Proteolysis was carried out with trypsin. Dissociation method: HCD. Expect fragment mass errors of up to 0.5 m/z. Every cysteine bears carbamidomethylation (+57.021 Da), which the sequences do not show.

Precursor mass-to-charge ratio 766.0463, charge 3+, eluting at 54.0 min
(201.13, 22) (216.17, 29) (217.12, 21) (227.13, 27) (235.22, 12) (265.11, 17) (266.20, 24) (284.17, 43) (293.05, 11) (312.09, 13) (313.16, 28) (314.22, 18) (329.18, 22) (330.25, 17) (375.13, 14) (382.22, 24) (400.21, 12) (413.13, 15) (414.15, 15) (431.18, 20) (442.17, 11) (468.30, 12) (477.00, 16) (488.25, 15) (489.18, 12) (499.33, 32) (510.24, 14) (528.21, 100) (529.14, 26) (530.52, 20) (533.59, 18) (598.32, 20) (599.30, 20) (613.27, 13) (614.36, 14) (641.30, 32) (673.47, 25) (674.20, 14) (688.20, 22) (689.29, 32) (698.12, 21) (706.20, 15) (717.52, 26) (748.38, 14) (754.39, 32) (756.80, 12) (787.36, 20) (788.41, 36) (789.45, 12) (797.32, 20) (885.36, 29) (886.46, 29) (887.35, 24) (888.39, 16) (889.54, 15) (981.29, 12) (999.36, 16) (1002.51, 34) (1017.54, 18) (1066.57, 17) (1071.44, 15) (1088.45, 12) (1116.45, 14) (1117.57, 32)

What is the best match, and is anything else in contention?
1. YENGPHVTTPEWMLLPFHK [99%]

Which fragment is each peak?
- y3++, 216.17
- a2+ or y4++, 265.11
- y2+, 284.17
- b2+, 293.05
- y3-H2O+, 413.13
- y3-NH3+, 414.15
- y3+, 431.18
- y4-H2O+, 510.24
- y4+, 528.21
- y4+ 13C, 529.14
- b11++, 613.27
- y5+, 641.30
- b6+, 698.12
- b12++, 706.20
- y6+, 754.39
- b7+, 797.32
- y7+ or b15++, 885.36
- b9+, 999.36
- y17++, 1002.51
- y8+, 1071.44

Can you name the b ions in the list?
b2, b6, b7, b9, b11 and b12.

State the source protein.
Aerobic glycerol-3-phosphate dehydrogenase (glpD, P18158), residues 94 to 112.